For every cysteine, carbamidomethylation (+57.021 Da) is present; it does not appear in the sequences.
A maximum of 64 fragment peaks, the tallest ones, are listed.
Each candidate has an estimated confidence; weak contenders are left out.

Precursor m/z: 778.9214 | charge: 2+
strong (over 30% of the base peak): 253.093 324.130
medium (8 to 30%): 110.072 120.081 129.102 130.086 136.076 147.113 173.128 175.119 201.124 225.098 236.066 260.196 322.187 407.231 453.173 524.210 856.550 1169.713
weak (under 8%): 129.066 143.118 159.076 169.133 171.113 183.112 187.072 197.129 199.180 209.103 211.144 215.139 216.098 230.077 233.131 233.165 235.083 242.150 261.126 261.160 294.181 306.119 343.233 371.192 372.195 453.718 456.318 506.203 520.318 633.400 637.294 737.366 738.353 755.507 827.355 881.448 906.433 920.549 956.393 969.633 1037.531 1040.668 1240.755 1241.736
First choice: DHAEALTSVLLM[Oxidation]LK
Match probability: 99%
Molecular formula: C68H117N17O22S
Monoisotopic mass: 1555.8280 Da
Precursor mass error: +0.2 ppm
Intensity explained: 66%
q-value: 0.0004
Observed mass: 1555.828 Da
Annotation:
Imm-H 110.072
y1-18 129.102
y1-17 130.086
y1 147.113
int LT-18 197.129
int HA 209.103
int LT 215.139
a2 225.098
int LM[Oxidation]-28 233.131
b2-18 235.083
b2 253.093
y2 260.196
int LM[Oxidation] 261.126
b3-18 306.119
b3 324.130
y3-64 343.233
y3 407.231
b4 453.173
b9-18(2+) 453.718
y4-64 456.318
b5-18 506.203
y4 520.318
b5 524.210
y5 633.400
b6 637.294
y7-64 755.507
y8-64 856.550
b9-18 906.433
y8 920.549
y9-64 969.633
b10 1037.531
y10-64 1040.668
y11-64 1169.713
y12-64 1240.755

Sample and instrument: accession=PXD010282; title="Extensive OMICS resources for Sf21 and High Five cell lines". Organisms in this study: Spodoptera frugiperda and Trichoplusia ni. Recorded for this sample: strain: Sf21; material: cells; extract: tryptic peptides, high pH reversed-phase prefractionated; method: MaxQuant Andromeda peak list, HCD FTMS. Protease for the digest: trypsin. The software merged each recognised isotope cluster into one peak at charge 1.